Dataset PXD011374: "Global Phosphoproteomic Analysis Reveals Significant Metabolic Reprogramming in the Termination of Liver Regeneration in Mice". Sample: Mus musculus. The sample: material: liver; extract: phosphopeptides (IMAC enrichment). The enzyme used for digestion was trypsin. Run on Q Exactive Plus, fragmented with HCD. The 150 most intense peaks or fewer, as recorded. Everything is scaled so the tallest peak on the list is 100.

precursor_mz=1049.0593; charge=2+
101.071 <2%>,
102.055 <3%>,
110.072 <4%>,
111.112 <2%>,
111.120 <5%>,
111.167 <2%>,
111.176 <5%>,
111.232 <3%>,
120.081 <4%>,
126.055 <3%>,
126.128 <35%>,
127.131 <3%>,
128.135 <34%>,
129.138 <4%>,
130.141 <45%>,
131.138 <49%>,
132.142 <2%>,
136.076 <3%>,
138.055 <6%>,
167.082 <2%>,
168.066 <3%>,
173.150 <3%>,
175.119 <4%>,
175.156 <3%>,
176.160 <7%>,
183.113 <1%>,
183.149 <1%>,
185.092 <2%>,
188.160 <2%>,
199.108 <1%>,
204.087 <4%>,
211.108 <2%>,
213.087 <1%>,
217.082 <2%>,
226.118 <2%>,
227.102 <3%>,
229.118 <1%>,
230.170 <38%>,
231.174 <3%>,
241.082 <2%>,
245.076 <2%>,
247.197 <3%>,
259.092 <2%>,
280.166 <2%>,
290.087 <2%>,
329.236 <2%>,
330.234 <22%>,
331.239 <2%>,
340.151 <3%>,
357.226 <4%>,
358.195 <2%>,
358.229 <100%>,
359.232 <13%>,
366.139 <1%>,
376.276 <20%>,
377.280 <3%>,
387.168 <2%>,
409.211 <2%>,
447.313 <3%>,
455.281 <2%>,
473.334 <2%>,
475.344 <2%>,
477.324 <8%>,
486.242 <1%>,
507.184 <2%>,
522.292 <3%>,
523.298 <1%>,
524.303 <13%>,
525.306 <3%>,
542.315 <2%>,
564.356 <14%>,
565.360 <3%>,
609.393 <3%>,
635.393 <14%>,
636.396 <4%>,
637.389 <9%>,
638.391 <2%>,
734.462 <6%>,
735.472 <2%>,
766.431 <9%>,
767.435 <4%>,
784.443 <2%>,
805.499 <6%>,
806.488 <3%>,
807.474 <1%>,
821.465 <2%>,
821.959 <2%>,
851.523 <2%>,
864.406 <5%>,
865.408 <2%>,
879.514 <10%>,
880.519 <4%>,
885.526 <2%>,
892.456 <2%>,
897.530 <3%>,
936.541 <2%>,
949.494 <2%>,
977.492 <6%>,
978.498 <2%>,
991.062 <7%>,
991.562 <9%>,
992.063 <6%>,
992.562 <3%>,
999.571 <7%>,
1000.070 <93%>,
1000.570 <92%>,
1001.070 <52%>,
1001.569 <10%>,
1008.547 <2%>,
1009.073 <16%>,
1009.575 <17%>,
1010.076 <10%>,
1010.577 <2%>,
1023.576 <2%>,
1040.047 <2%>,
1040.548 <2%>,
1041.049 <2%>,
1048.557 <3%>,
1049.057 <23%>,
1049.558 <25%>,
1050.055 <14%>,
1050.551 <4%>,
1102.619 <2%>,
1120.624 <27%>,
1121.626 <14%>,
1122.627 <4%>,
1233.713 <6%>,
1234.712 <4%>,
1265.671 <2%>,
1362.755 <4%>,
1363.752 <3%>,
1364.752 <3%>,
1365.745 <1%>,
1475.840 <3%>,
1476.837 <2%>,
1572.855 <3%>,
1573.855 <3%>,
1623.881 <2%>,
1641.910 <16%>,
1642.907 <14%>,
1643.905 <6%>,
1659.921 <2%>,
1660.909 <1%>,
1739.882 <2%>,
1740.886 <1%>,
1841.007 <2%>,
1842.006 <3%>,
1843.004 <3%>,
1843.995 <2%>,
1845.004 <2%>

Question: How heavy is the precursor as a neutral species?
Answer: 2096.104 Da. Working: subtract the proton mass 1.00728 from the m/z, then multiply by 2.

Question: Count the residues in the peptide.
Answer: Peptide length = 15 residues.

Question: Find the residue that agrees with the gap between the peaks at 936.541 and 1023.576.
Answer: The interval measures 87.035 and matches serine (S), residue mass 87.032.

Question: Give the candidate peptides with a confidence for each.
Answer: (+229.16)-QPS(+79.97)IELPSMAVASTK(+229.16) [0.99]

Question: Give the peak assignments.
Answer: 101.071 is imm Q; 102.055 is imm E; 126.128 is reporter; 127.131 is reporter; 128.135 is reporter; 129.138 is reporter; 130.141 is reporter; 131.138 is reporter; 132.142 is reporter M+1; 167.082 is internal-PS-18; 185.092 is internal-PS; 230.170 is cleaved tag; 231.174 is cleaved tag M+1; 330.234 is a1; 331.239 is a1 M+1; 358.229 is b1; 359.232 is b1 M+1; 376.276 is y1; 377.280 is y1 M+1; 387.168 is internal-PSMA; 455.281 is b2; 477.324 is y2; 486.242 is internal-PSMAV; 507.184 is internal-PS(+79.97)IE; 524.303 is b3-98; 525.306 is b3-98 M+1; 564.356 is y3; 565.360 is y3 M+1; 635.393 is y4; 636.396 is y4 M+1; 637.389 is b4-98; 638.391 is b4-98 M+1; 734.462 is y5; 735.472 is y5 M+1; 766.431 is b5-98; 767.435 is b5-98 M+1; 805.499 is y6; 821.465 is y14-98^2; 864.406 is b5; 865.408 is b5 M+1; 879.514 is b6-98; 880.519 is b6-98 M+1; 936.541 is y7; 949.494 is a6; 977.492 is b6; 978.498 is b6 M+1; 1000.070 is p-98^2; 1000.570 is p-98^2 M+1; 1001.070 is p-98^2 M+2; 1001.569 is p-98^2 M+3; 1023.576 is y8; 1040.047 is p-18^2; 1040.548 is p-18^2 M+1; 1041.049 is p-18^2 M+2; 1049.057 is p^2; 1049.558 is p^2 M+1; 1050.055 is p^2 M+2; 1050.551 is p^2 M+3; 1102.619 is y9-18; 1120.624 is y9; 1121.626 is y9 M+1; 1122.627 is y9 M+2; 1233.713 is y10; 1234.712 is y10 M+1; 1265.671 is b10-98; 1362.755 is y11; 1363.752 is y11 M+1; 1364.752 is y11 M+2; 1365.745 is y11 M+3; 1475.840 is y12; 1476.837 is y12 M+1; 1641.910 is y14-98; 1642.907 is y14-98 M+1; 1643.905 is y14-98 M+2; 1739.882 is y14; 1740.886 is y14 M+1

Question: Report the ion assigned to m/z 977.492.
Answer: The peak at m/z 977.492 is assigned to b6, which represents the first 6 residues (QPSIEL), charge 1+.

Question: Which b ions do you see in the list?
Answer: b1, b2, b5 and b6.

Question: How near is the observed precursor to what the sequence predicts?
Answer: The calculated m/z equals 1049.0570; accordingly, the error equals +2.2 ppm.

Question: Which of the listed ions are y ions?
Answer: y1, y2, y3, y4, y5, y6, y7, y8, y9, y10, y11, y12 and y14.